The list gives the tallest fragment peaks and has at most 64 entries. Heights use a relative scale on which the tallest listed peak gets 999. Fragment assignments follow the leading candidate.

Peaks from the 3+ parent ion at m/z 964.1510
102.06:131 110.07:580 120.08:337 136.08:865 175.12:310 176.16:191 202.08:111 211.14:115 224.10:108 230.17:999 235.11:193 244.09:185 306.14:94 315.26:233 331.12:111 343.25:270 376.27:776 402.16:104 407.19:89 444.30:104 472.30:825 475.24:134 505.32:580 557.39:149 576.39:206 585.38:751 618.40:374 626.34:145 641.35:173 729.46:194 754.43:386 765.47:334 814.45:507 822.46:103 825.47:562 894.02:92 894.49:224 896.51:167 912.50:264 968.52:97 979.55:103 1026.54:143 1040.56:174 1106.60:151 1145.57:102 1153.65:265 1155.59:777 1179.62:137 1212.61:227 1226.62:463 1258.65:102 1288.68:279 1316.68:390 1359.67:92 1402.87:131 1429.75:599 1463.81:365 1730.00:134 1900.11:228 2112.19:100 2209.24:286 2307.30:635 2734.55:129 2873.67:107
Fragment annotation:
  376.27 y1 +K[TMT6plex]
  505.32 y2 +E
  618.40 y3 +I
  765.47 y4 +F
  896.51 y5 +M
  1040.56 y7 +GS
  1212.61 y9 +GD
  1359.67 y10 +F
  641.35 b3 +[TMT6plex]-YFT
  754.43 b4 +L
  825.47 b5 +A
  912.50 b6 +S
  1026.54 b7 +N
  1155.59 b8 +E
  1226.62 b9 +A
  894.49 b6-H2O
  306.14 int. AYA
  331.12 int. SNE
  402.16 int. ASNE
  102.06 imm(E)
  120.08 imm(F)
  136.08 imm(Y)
  230.17 intact tag
Peptide: [TMT6plex]-YFTLASNEAYAAFGDGSMFIEK[TMT6plex], 99%
PTMs: a TMT 6/10/11-plex tag on the N-terminus and a TMT 6/10/11-plex tag on K22
Chemical formula: C128[13C]8H198N26[15N]2O39S
Calculated monoisotopic mass: 2889.4301 Da
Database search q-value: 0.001
Source protein: Pyruvate carboxylase (NEMVEDRAFT_v1g159334, A7RIZ0)
Protein positions: 176-197
Neutral mass: 2889.431 Da
Order not shown by the fragments: Y1-T3, Y10-A12, G14-D15, G16-S17

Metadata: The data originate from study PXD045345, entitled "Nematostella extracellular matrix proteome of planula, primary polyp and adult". The sample analysed here came from Nematostella vectensis. Sample conditions: material: decellularized mesoglea (extracellular matrix). The proteins had been digested by trypsin. Instrument used: Q Exactive.